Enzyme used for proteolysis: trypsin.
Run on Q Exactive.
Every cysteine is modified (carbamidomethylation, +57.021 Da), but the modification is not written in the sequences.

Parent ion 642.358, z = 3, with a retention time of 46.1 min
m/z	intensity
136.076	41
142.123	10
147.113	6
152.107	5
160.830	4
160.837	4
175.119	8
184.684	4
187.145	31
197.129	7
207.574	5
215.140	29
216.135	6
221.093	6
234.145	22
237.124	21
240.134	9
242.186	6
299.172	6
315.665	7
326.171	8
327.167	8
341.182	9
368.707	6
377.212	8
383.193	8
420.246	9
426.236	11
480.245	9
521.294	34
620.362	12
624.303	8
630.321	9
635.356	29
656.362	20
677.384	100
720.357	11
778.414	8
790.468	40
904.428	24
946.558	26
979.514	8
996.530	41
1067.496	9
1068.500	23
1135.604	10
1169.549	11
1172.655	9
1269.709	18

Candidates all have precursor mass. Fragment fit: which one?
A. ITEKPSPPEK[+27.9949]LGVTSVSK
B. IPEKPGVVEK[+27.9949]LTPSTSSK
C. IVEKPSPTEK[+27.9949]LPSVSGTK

(A)
For the b and y ions, the match counts are 16 for A, 2 for B and 1 for C.

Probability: 0.90
Ion assignments:
677.384: y7
790.468: y8
521.294: y5
187.145: a2
215.140: b2
635.356: y12^2
946.558: y9
234.145: y2
656.362: b6
1269.709: y12
620.362: y6
1135.604: b10
420.246: y4
480.245: int(PPEK[+27.9949])
1172.655: y11
377.212: b7^2
979.514: b9
326.171: b3-H2O
383.193: int(PEK[+27.9949])
197.129: b2-H2O
147.113: y1
216.135: y2-H2O